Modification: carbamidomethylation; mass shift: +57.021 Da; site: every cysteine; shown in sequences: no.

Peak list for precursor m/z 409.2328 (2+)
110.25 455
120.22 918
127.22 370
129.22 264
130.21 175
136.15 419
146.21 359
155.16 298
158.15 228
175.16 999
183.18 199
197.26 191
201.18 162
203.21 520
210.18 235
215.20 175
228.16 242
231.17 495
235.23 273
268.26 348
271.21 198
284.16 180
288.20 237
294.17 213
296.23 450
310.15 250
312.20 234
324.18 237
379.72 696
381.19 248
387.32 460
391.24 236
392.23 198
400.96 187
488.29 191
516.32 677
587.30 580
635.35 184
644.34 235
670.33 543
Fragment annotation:
120.22 imm. F
146.21 a1
158.15 y1-NH3
175.16 y1
203.21 a2
231.17 b2
271.21 y2-NH3
284.16 b3-H2O
288.20 y2
294.17 y5^2
387.32 y3
516.32 y4
587.30 y5
644.34 y6
Putative IDs:
* (+26)-FGAEVLR (likely)
Neutral mass: 816.451 Da

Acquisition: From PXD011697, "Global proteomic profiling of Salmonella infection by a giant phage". Derived from Salmonella phage SPN3US. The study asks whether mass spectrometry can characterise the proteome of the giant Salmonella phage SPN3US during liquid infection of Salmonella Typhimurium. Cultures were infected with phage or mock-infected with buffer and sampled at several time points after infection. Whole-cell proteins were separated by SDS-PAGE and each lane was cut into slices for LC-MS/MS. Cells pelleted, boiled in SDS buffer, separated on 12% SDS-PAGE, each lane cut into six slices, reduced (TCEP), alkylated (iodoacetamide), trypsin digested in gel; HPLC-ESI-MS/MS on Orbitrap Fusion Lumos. Sample details: material: cells; medium: M9CA medium with glucose. Protein cleavage by trypsin. Data were collected on Orbitrap Fusion Lumos. Expect fragment mass errors of up to 0.5 m/z.